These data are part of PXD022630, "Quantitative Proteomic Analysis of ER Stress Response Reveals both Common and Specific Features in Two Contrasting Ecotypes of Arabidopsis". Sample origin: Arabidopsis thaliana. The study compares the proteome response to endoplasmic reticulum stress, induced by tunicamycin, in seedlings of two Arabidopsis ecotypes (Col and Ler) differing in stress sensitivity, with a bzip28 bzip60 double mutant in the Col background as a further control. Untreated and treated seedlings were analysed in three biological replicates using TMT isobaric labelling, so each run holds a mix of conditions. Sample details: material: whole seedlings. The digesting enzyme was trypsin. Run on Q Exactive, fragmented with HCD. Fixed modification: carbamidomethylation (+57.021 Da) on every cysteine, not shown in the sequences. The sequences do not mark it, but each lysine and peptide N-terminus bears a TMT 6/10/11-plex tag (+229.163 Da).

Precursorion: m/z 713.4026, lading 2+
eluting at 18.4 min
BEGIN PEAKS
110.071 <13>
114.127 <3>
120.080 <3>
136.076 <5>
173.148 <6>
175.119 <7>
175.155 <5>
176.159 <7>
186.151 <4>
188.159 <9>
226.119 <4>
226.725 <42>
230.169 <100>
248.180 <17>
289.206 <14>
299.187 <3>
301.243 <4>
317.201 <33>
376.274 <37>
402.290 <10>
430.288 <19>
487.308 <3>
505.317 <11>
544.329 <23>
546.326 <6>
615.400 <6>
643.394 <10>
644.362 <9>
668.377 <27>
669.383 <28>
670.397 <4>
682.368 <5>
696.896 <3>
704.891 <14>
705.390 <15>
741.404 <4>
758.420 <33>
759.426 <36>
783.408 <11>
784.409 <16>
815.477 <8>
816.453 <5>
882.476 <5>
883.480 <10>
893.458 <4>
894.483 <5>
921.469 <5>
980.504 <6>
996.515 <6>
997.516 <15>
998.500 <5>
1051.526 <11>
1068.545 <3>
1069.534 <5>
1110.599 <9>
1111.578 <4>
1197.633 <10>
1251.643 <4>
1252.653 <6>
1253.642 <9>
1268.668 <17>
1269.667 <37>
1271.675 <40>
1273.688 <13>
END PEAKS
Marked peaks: {"y1 +K": 376.27, "y2 +E": 505.32, "y3 +Y": 668.38, "y4 +D": 783.41, "y5 +V": 882.48, "y6 +N": 996.52, "b1 +S": 317.20, "b2 +I": 430.29, "b3 +N": 544.33, "b4 +V": 643.39, "b5 +D": 758.42, "b6 +Y": 921.47, "y2-H2O": 487.31, "b5-NH3": 741.40, "a1": 289.21, "a2": 402.29, "a4": 615.40, "parent-NH3++": 704.89, "Imm-Y": 136.08, "tag ion": 230.17, "parent-NH3++ isotope": 705.39}
Top candidate: SINVDYEK
Certainty: near certain, 99%
PTMs: only the fixed ones; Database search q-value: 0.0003; Precursor neutral mass: 1424.791 Da; Order not shown by the fragments: none